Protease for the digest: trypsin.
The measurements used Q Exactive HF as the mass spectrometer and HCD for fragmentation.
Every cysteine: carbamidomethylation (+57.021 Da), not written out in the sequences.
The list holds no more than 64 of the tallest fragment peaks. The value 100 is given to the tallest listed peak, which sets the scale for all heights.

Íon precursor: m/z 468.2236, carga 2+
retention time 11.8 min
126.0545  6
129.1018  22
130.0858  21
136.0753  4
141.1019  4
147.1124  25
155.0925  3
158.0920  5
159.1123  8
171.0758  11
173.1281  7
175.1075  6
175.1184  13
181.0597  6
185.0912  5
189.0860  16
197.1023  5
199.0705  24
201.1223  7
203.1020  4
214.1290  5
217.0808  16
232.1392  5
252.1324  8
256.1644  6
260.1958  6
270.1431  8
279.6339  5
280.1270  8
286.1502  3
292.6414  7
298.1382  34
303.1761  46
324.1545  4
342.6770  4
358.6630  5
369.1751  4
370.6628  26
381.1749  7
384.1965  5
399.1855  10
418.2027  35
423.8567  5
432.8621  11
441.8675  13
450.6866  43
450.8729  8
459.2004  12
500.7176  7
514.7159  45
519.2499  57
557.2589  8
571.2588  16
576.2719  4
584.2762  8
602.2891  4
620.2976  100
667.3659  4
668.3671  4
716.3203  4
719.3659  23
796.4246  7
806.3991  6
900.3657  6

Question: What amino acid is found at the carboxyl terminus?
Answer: R, that is, arginine.

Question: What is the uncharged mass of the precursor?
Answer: (m/z − 1.00728) × 2 = 934.433 Da.

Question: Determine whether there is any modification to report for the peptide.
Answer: The answer is no.

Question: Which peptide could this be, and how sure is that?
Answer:
  ESVTTDAGR: 99%

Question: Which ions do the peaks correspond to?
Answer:
y1-NH3 158.09
VT-CO internal 173.13
TT-CO internal 175.11
y1 175.12
TT-H2O internal 185.09
a2 189.09
b2-H2O 199.07
VT internal 201.12
TT internal 203.10
y2-H2O 214.13
b2 217.08
y2 232.14
y3-NH3 286.15
b3-H2O 298.14
y3 303.18
b4-H2O 399.19
y4 418.20
y5 519.25
y6-H2O 602.29
y6 620.30
y7 719.37
y8 806.40

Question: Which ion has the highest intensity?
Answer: That's y6 at m/z 620.2976, in other words the last 6 residues (TTDAGR), charge 1+.